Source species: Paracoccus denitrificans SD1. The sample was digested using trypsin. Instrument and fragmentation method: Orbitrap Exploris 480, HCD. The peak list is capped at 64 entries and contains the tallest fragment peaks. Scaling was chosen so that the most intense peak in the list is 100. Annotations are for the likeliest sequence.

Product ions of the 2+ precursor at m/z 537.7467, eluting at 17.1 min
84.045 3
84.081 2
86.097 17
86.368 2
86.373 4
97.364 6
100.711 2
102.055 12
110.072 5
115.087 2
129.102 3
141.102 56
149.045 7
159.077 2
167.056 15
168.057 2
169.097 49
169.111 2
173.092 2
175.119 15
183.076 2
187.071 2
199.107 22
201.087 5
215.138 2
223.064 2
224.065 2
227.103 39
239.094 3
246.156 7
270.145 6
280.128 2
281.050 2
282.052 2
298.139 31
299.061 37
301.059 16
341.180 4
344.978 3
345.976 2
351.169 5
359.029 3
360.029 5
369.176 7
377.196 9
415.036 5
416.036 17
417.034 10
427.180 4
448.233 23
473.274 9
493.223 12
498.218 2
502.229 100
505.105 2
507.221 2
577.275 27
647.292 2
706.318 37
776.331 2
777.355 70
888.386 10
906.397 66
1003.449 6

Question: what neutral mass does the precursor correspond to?
Multiplying (m/z − 1.00728) by 2 gives a neutral mass of 1073.479 Da.

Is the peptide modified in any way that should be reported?
No reportable modification.

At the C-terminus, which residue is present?
R, arginine.

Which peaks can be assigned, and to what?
{"immonium E-H2O": 84.045, "immonium E": 102.055, "a2+": 141.102, "b2+": 169.097, "int EA-CO": 173.092, "y1+": 175.119, "int EA-H2O": 183.076, "int PE-CO": 199.107, "int EA": 201.087, "int PE": 227.103, "y2+": 246.156, "a3+": 270.145, "b3-H2O+": 280.128, "b3+": 298.139, "a4+": 341.180, "b4-H2O+": 351.169, "b4+": 369.176, "y3+": 377.196, "int PEAE": 427.180, "y4+": 448.233, "y9-H2O++": 493.223, "b5+": 498.218, "y9++": 502.229, "y5+": 577.275, "y6+": 706.318, "y7+": 777.355, "y8-H2O+": 888.386, "y8+": 906.397, "y9+": 1003.449}

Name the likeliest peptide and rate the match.
APEAEEAMAR
Probability correct: 99%

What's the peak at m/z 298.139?
That peak, m/z 298.139, is b3+: the first 3 residues (APE), charge 1+.